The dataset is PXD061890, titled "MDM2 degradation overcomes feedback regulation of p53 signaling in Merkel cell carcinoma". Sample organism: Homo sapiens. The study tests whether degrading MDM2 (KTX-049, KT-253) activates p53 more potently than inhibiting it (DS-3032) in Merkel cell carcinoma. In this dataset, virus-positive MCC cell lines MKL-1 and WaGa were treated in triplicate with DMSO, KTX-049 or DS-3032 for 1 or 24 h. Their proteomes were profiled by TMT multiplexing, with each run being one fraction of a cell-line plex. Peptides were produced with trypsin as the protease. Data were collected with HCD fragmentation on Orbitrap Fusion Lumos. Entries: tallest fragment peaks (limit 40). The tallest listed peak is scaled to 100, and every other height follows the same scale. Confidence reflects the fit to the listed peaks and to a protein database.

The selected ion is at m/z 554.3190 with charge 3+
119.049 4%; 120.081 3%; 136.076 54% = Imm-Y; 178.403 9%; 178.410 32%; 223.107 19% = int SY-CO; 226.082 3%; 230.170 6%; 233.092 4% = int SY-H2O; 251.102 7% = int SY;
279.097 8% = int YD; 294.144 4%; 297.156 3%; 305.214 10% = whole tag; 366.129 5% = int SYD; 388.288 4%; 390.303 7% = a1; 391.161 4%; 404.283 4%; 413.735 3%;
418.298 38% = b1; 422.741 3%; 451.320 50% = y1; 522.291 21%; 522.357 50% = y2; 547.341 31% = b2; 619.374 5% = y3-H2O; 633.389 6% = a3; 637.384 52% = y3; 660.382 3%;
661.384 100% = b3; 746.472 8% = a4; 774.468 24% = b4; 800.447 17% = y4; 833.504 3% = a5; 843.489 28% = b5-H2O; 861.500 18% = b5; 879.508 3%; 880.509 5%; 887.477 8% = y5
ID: (tmtpro)-IENLSYDAK(tmtpro) - very high
Mods: a TMTpro tag on the N-terminus and a TMTpro tag on K9
Formula: C62[13C]14H123N13[15N]4O23
Precursor mass error: +1.4 ppm
Intensity explained: 83%
Cleavages seen: 8 of 8
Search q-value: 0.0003
Protein match: Sacsin (SACS, Q9NZJ4)
Position in protein: 3485-3493
Residues the ladder does not order: none